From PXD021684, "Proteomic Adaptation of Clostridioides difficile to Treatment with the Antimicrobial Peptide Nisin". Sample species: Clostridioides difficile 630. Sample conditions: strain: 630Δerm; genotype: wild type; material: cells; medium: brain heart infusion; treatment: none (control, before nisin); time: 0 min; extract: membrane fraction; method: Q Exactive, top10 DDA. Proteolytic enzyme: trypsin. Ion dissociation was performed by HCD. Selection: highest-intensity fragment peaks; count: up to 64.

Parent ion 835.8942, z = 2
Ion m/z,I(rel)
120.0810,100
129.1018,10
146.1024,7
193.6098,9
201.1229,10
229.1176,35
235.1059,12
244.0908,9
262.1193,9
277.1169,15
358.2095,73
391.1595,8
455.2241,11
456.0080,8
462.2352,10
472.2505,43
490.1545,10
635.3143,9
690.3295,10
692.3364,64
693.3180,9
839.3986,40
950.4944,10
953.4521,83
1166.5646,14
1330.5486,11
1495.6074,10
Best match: IDFENVNFGYNPNK
Assignment confidence: 0.99
Could also be: n/a
Modifications: none; Calculated mass: 1669.7736 Da; Mass error: +0.1 ppm; Backbone bonds with an ion: 8 of 13; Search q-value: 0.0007; Species: Clostridioides difficile; Neutral mass: 1669.774 Da; Residues whose order the peaks leave open: I1-D2, F3-E4, N5-V6, P12-K14
Identified fragments:
358.2095: y3
472.2505: y4
635.3143: y5
692.3364: y6
839.3986: y7
953.4521: y8
1166.5646: y10
229.1176: b2
129.1018: y1-H2O
455.2241: y4-NH3
201.1229: a2
244.0908: int(EN)
262.1193: int(NF)
277.1169: int(FE)
391.1595: int(FEN)
120.0810: Imm-F